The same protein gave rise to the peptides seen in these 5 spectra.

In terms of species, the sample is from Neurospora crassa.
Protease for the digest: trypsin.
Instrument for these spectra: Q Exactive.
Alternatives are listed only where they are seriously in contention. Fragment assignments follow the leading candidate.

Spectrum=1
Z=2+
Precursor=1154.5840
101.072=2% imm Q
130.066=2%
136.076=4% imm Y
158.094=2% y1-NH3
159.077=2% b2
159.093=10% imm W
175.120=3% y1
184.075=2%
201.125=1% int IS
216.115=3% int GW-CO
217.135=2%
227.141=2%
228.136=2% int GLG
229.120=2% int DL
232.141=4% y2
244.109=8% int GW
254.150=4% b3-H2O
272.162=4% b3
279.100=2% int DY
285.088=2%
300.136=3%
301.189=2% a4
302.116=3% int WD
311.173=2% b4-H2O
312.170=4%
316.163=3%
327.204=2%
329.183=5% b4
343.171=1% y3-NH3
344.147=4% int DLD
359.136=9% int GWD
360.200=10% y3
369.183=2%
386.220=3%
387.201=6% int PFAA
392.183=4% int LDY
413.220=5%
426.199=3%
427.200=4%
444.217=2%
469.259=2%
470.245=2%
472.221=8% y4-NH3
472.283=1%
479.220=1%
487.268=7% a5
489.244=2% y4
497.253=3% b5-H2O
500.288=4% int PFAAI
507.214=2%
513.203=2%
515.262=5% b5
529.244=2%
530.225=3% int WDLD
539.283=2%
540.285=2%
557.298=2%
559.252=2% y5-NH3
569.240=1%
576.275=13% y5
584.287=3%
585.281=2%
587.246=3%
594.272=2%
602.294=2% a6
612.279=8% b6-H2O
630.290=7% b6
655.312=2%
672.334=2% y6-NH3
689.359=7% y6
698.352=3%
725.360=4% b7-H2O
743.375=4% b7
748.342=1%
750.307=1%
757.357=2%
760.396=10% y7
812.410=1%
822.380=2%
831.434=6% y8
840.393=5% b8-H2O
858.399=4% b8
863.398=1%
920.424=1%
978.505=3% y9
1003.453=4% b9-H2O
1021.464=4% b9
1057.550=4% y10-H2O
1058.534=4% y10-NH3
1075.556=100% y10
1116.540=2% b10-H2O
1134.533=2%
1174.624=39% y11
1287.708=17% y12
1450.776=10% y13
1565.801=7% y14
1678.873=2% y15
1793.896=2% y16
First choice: TGLGWDLDYIVPFAAISEQGR
Estimated confidence: high

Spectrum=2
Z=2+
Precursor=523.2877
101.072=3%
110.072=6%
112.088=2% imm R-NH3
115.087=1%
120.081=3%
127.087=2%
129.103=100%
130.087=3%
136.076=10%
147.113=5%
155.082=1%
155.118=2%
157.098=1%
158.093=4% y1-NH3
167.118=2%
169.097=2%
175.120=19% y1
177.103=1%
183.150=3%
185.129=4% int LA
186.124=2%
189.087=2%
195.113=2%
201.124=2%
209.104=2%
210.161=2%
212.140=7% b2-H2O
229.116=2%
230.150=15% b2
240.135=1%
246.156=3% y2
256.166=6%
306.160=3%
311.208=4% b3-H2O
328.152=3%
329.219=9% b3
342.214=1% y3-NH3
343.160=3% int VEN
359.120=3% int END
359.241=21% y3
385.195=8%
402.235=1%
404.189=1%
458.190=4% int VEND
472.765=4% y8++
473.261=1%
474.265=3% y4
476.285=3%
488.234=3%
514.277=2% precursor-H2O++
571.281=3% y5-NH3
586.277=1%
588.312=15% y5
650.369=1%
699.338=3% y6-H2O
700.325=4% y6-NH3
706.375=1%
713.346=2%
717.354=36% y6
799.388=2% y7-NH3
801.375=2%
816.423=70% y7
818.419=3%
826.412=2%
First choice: TKVENDLAR
Estimated confidence: high

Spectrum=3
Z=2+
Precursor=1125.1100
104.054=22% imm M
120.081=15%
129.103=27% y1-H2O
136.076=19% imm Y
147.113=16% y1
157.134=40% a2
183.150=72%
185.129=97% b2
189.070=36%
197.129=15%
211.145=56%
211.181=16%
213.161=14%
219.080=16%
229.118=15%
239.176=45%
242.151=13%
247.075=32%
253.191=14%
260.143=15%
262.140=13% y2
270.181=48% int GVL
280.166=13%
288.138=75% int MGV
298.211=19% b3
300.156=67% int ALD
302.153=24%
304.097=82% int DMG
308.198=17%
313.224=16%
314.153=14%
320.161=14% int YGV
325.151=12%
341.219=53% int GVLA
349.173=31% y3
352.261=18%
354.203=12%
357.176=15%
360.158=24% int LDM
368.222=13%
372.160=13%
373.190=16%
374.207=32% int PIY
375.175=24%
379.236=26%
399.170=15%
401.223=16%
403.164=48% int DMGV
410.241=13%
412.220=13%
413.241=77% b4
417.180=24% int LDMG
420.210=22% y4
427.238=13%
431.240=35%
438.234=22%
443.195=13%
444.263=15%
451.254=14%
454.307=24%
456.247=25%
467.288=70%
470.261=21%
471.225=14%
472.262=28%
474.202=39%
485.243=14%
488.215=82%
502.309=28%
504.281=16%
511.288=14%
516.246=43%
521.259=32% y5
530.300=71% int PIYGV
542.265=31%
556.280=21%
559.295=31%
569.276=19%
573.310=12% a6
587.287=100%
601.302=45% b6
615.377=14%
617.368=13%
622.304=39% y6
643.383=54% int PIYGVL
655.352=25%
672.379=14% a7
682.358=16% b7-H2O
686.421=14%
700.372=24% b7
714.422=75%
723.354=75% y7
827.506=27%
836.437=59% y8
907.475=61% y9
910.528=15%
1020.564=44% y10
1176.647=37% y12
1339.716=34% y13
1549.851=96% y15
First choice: LALDMGVPIYGVLALTTTASDK
Estimated confidence: high

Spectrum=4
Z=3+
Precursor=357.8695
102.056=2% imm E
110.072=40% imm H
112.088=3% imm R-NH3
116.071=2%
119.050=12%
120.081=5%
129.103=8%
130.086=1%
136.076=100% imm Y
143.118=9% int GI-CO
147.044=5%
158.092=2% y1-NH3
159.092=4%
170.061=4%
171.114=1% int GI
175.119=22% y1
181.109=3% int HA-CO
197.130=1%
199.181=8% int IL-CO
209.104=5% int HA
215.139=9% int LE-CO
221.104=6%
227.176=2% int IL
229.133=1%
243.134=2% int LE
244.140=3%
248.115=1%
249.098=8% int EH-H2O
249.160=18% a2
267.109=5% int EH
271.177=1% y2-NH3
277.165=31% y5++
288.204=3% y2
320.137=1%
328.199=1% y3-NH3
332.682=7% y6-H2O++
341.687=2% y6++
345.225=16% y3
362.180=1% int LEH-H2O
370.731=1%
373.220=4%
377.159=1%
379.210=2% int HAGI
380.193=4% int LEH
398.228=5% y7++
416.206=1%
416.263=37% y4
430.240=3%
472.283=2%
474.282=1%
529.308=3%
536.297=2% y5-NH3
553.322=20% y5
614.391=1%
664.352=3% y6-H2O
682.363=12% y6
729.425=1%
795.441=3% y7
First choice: YILEHAGIR
Estimated confidence: high

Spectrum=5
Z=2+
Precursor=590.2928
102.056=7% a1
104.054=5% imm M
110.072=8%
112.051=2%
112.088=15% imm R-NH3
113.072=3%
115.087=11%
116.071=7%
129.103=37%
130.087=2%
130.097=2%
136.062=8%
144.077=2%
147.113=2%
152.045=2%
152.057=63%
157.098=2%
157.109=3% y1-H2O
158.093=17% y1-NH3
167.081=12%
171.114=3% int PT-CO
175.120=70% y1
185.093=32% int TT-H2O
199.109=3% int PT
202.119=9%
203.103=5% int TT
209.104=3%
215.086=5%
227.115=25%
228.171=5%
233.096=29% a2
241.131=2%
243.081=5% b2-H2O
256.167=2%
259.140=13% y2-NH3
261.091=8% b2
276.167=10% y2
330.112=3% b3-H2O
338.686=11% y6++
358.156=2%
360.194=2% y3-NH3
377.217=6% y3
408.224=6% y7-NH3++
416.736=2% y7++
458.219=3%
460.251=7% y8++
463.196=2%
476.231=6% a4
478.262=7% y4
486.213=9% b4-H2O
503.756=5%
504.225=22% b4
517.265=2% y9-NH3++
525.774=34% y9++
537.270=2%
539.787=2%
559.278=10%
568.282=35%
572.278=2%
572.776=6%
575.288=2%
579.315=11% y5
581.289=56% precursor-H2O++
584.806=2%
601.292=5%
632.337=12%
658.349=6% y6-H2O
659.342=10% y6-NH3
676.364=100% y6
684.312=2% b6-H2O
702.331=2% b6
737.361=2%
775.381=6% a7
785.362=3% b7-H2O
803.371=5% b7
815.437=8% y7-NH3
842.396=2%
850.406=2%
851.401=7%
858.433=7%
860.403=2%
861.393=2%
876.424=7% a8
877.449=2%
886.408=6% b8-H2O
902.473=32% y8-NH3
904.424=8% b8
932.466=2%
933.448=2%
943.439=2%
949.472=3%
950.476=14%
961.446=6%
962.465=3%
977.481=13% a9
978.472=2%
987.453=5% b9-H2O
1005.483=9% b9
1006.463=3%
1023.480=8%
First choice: EMSRPTTTTR
Estimated confidence: high

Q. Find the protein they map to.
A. Fatty acid synthase subunit alpha (cel-1, V5IMT9).